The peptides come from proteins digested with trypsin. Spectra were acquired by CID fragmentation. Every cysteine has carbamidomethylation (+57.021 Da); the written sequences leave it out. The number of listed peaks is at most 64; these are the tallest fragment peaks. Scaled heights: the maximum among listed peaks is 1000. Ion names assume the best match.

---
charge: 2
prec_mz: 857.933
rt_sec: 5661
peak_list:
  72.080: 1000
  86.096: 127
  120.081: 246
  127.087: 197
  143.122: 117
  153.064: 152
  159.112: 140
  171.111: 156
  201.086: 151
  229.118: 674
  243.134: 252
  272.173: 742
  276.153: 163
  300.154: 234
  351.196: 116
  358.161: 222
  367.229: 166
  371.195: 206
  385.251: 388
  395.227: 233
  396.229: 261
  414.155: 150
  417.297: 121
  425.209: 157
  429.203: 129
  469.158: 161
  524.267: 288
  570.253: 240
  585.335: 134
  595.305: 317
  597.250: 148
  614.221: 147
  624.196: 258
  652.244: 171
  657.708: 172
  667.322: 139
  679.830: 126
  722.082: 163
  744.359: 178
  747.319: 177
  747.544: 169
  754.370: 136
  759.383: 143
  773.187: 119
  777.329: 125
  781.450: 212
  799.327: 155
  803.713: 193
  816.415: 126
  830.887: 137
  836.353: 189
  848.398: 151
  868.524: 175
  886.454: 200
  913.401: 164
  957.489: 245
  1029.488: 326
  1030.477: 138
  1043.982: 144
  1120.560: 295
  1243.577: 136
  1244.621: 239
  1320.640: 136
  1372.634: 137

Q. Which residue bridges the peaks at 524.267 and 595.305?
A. Measured gap 71.038 versus residue mass 71.037: a match to alanine (A).

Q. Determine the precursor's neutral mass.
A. Multiplying (m/z − 1.00728) by 2 gives a neutral mass of 1713.851 Da.

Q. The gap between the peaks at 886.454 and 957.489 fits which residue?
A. Delta = 71.035; match: alanine (A) (residue mass 71.037).

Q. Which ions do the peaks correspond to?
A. y2 +PR (272.173), y3 +L (385.251), y5 +EA (585.335), y8 +DSV (886.454), y9 +A (957.489), y10 +Y (1120.560), y12 +EA (1320.640), b4 (395.227), b5 +E (524.267), b6 +A (595.305), internal AVE (300.154), immonium V (72.080), immonium L/I (86.096)

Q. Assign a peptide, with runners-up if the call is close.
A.
1. [-17.0265]-QLAVEAYADSVEALPR 0.99

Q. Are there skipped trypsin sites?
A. Count: 0.